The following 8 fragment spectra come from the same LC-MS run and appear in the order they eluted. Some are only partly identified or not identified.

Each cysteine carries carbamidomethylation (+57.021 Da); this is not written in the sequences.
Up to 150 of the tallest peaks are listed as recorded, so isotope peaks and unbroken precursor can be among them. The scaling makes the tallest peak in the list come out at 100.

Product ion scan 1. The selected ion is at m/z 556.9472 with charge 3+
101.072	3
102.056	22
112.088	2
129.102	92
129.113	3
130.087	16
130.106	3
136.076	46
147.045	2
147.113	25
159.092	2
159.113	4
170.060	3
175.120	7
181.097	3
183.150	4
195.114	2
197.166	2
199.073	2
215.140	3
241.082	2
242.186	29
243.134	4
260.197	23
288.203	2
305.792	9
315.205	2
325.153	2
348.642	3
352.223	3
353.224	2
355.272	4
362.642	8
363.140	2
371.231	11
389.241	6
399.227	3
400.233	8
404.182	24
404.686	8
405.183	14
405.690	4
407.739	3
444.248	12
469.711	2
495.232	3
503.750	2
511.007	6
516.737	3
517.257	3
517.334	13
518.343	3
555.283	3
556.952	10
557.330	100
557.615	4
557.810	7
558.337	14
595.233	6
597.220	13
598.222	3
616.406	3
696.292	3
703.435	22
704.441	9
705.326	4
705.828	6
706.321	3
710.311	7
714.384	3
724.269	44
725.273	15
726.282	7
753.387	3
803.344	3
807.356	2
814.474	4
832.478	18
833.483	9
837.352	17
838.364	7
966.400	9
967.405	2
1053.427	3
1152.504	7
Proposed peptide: YCRDEIESVKELK
Confidence: 0.99
Alternatives: none close
Monoisotopic mass: 1667.8189 Da
Precursor error: +0.5 ppm
Bond coverage: 10 of 12
From protein: Integrin beta-3 (ITGB3, P05106)
Taxon: Homo sapiens
Residues the ladder does not order: C2-D4
Annotated peaks:
102.056 imm. E
112.088 imm. R-NH3
129.102 y1-H2O
129.113 imm. R
130.087 y1-NH3
130.106 y1-H2O+i
136.076 imm. Y
147.113 y1
215.140 int EI-CO
242.186 y2-H2O
243.134 int EI
260.197 y2
315.205 int SVK
352.223 y6^2
362.642 b5^2
363.140 b5^2+i
371.231 y3-H2O
389.241 y3
407.739 y7-H2O^2
444.248 int ESVK
517.334 y4
556.952 precursor^3
595.233 b4
616.406 y5
703.435 y6
704.441 y6+i
705.326 b11^2
724.269 b5
725.273 b5+i
726.282 b5+2i
753.387 y12^2
814.474 y7-H2O
832.478 y7
833.483 y7+i
837.352 b6
966.400 b7
967.405 b7+i
1053.427 b8
1152.504 b9

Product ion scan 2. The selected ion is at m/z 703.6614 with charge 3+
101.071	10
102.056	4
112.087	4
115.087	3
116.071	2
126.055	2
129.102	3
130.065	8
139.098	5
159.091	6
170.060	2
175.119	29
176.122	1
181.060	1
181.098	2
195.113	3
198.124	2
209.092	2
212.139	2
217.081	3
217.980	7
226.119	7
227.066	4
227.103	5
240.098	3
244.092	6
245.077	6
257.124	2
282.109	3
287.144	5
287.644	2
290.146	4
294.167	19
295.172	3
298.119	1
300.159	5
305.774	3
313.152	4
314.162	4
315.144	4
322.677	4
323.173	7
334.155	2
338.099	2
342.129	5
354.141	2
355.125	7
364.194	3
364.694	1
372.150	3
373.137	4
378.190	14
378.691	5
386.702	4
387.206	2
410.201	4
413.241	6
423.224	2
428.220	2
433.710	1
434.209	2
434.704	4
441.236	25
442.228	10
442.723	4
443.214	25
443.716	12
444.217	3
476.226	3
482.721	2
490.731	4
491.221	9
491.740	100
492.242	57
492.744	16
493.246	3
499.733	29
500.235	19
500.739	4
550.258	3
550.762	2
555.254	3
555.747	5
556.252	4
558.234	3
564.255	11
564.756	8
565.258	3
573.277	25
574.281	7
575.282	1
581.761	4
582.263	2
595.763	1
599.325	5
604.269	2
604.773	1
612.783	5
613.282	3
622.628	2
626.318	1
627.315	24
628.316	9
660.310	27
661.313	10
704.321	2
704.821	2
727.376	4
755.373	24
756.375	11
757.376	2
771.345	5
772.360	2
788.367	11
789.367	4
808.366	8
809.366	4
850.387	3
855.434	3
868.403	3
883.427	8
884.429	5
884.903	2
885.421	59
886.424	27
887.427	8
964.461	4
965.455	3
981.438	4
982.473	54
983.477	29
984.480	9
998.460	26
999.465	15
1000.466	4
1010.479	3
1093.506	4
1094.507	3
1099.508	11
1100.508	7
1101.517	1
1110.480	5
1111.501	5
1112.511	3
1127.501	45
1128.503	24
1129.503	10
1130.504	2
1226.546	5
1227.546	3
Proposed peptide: EAQKWNQPWLEFDMMR
Confidence: 0.40
Alternatives: none close
Annotated peaks:
101.071 imm. Q
102.056 a1
112.087 imm. R-NH3
159.091 imm. W
175.119 y1
176.122 y1+i
198.124 int QP-CO
226.119 int QP
434.209 b7-H2O^2
434.704 b7-NH3^2
443.214 b7^2
443.716 b7^2+i
444.217 b7^2+2i
491.740 b8^2
492.242 b8^2+i
492.744 b8^2+2i
493.246 b8^2+3i
555.254 y8-H2O^2
564.255 y8^2
564.756 y8^2+i
565.258 y8^2+2i
604.269 y9-NH3^2
604.773 y9-NH3^2+i
612.783 y9^2
613.282 y9^2+i
868.403 b7-NH3
885.421 b7
886.424 b7+i
887.427 b7+2i
964.461 b8-H2O
982.473 b8
983.477 b8+i
984.480 b8+2i
1110.480 y8-NH3
1127.501 y8
1128.503 y8+i
1129.503 y8+2i
1130.504 y8+3i

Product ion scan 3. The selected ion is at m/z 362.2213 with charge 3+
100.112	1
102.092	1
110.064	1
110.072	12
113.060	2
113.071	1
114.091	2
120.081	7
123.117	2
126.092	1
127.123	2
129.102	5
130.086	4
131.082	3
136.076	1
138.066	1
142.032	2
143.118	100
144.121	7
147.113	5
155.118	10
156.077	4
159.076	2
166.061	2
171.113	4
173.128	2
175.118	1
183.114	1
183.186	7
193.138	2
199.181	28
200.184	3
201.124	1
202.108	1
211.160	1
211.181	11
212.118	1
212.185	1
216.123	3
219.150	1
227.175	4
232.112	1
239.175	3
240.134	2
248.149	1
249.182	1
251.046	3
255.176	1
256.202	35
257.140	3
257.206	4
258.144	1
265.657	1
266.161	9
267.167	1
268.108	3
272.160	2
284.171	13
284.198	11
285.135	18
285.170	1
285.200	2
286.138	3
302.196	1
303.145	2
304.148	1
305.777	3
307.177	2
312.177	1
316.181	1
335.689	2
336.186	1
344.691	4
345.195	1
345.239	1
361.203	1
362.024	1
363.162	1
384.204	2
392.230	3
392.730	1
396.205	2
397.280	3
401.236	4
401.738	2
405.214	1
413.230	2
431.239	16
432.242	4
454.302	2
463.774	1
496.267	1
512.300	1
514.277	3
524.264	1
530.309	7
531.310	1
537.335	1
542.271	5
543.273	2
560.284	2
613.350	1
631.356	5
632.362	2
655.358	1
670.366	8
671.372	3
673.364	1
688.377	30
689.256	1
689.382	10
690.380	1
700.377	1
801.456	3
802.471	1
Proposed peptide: LLGLAGNALSR
Confidence: 0.75
Alternatives: none close
Annotated peaks:
175.118 y1
199.181 a2
200.184 a2+i
227.175 b2
256.202 a3
257.206 a3+i
272.160 int ALS
284.198 b3
285.200 b3+i
335.689 y7-H2O^2
344.691 y7^2
345.195 y7^2+i
392.230 y8-H2O^2
392.730 y8-H2O^2+i
397.280 b4
401.236 y8^2
401.738 y8^2+i
670.366 y7-H2O
671.372 y7-H2O+i
688.377 y7
689.382 y7+i
690.380 y7+2i
801.456 y8

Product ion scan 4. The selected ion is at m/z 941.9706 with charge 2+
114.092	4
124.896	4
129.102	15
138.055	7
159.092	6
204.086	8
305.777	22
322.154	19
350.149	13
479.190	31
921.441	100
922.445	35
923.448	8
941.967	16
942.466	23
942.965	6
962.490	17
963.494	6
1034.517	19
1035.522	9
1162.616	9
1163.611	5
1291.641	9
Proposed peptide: WYEIEKIPTTFENGR
Confidence: 0.90
Alternatives: none close
Monoisotopic mass: 1881.9261 Da
Precursor error: +0.3 ppm
Bond coverage: 6 of 14
From protein: Apolipoprotein D (APOD, P05090)
Taxon: Homo sapiens
Residues the ladder does not order: W1-Y2, P8-R15
Annotated peaks:
159.092 imm. W
322.154 a2
350.149 b2
479.190 b3
921.441 y8
922.445 y8+i
923.448 y8+2i
941.967 precursor^2
942.466 precursor^2+i
942.965 precursor^2+2i
962.490 b7
963.494 b7+i
1034.517 y9
1035.522 y9+i
1162.616 y10
1163.611 y10+i
1291.641 y11

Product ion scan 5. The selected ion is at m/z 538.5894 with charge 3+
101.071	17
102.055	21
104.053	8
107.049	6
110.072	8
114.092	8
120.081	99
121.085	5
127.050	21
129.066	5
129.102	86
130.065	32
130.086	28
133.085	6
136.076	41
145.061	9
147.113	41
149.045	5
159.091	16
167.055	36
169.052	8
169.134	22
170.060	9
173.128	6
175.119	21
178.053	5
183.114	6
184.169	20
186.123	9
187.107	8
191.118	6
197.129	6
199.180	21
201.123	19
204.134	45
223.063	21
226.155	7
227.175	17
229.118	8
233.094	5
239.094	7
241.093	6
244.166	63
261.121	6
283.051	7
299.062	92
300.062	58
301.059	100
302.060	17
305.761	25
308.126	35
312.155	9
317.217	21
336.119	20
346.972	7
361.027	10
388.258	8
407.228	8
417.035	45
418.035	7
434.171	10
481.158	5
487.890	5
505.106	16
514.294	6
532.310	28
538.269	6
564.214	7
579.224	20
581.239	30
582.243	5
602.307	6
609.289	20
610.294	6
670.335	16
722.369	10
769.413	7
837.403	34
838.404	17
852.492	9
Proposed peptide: MTSNFPVDLSDYPK
Confidence: 0.99
Alternatives: none close
Monoisotopic mass: 1612.7443 Da
Precursor error: +1.3 ppm
Bond coverage: 9 of 13
From protein: Apolipoprotein B-100 (APOB, P04114)
Taxon: Homo sapiens
Residues the ladder does not order: M1-T2, S3-N4, P6-V7, S10-D11
Annotated peaks:
104.053 imm. M
120.081 imm. F
121.085 imm. F+i
129.102 y1-H2O
130.086 y1-NH3
136.076 imm. Y
147.113 y1
226.155 y2-H2O
233.094 b2
244.166 y2
312.155 int PVD
407.228 y3
434.171 b4
564.214 b5-NH3
581.239 b5
582.243 b5+i
609.289 y5
610.294 y5+i
722.369 y6
837.403 y7
838.404 y7+i

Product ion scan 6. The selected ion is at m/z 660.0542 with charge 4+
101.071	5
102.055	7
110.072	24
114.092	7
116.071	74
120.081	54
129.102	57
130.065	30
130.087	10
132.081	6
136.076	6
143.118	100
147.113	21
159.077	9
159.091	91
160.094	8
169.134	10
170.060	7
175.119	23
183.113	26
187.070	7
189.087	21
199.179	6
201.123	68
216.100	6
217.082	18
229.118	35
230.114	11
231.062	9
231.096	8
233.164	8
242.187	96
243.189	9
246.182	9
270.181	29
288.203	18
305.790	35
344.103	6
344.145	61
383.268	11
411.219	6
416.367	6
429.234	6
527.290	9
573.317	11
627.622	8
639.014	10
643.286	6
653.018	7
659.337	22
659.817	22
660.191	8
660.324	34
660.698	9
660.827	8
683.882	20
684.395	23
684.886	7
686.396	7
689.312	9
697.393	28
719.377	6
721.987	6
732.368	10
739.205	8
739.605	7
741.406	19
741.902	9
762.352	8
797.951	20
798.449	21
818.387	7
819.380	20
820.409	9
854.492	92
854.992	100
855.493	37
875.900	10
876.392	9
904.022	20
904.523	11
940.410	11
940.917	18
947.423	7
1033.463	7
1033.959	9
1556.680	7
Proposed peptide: LDDLWEDITHSLHDQGHSHLGDP
Confidence: 0.90
Alternatives: none close
Monoisotopic mass: 2636.1892 Da
Precursor error: -0.6 ppm
Bond coverage: 8 of 22
From protein: Apolipoprotein A-V (APOA5, Q6Q788)
Taxon: Homo sapiens
Residues the ladder does not order: L1-D2, L4-D7, I8-D14, H17-G21
Annotated peaks:
101.071 imm. Q
102.055 imm. E
110.072 imm. H
116.071 y1
159.091 imm. W
160.094 imm. W+i
201.123 a2
229.118 b2
231.096 y2
344.145 b3
762.352 y7
819.380 y8
875.900 y16^2
947.423 y9

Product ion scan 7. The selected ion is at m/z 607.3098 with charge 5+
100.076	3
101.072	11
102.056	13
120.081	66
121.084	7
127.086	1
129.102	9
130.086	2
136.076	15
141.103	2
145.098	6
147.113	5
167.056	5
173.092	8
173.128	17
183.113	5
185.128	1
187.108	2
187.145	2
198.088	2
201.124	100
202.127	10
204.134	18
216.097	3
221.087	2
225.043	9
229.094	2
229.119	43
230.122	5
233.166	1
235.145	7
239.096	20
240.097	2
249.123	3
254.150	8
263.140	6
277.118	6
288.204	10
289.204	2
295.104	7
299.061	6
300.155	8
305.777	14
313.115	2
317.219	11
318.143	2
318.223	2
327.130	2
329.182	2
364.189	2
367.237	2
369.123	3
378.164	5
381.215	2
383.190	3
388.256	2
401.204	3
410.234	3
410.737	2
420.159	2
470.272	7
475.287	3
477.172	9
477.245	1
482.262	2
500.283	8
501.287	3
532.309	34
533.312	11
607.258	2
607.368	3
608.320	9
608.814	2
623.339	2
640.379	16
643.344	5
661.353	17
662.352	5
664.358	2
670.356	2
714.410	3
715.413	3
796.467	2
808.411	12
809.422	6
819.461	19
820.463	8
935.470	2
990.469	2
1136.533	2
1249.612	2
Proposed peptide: DLATVYVDVLKDSGRDYVSQFEGSALGK
Confidence: 0.90
Alternatives: none close
Monoisotopic mass: 3031.5138 Da
Precursor error: -0.4 ppm
Bond coverage: 10 of 27
From protein: Apolipoprotein A-I (APOA1, P02647)
Taxon: Homo sapiens
Residues the ladder does not order: D1-L2, V5-F21
Annotated peaks:
101.072 imm. Q
102.056 imm. E
120.081 imm. F
121.084 imm. F+i
129.102 y1-H2O
130.086 y1-NH3
136.076 imm. Y
145.098 int AT-CO
147.113 y1
173.092 int AT
185.128 int LA
187.108 y2-NH3
198.088 int SQ-H2O
201.124 a2
202.127 a2+i
204.134 y2
216.097 int SQ
229.119 b2
230.122 b2+i
235.145 int VY-CO
249.123 int FE-CO
263.140 int VY
277.118 int FE
300.155 b3
317.219 y3
318.223 y3+i
329.182 int GSAL
364.189 int TVY
378.164 int YVD
383.190 b4-H2O
388.256 y4
401.204 b4
475.287 y5
482.262 b5-H2O
532.309 y6
533.312 y6+i
643.344 y7-H2O
661.353 y7
662.352 y7+i
935.470 y26^3

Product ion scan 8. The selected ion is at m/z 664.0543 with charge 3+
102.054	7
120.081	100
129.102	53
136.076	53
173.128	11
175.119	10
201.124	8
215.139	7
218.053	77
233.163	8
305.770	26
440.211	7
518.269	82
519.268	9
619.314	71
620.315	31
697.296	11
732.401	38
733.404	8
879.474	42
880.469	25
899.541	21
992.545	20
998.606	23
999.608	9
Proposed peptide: MKAAVLTLAVLFLTGSQAR
Confidence: 0.90
Alternatives: none close
Monoisotopic mass: 1989.1445 Da
Precursor error: -1.7 ppm
Bond coverage: 7 of 18
From protein: Apolipoprotein A-I (APOA1, P02647)
Taxon: Homo sapiens
Residues the ladder does not order: M1-A9, G15-A18
Annotated peaks:
120.081 imm. F
175.119 y1
215.139 int LT
518.269 y5
519.268 y5+i
619.314 y6
620.315 y6+i
732.401 y7
733.404 y7+i
879.474 y8
899.541 b9
992.545 y9
998.606 b10
999.608 b10+i

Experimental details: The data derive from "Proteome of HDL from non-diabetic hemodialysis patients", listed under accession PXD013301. The sample under study is from Homo sapiens. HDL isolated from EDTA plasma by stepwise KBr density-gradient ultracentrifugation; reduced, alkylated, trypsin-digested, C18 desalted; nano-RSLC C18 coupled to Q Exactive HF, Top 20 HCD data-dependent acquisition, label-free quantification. Conditions of this sample: material: HDL from plasma; clinical group: healthy control (potential kidney donor). The peptides result from digestion with trypsin.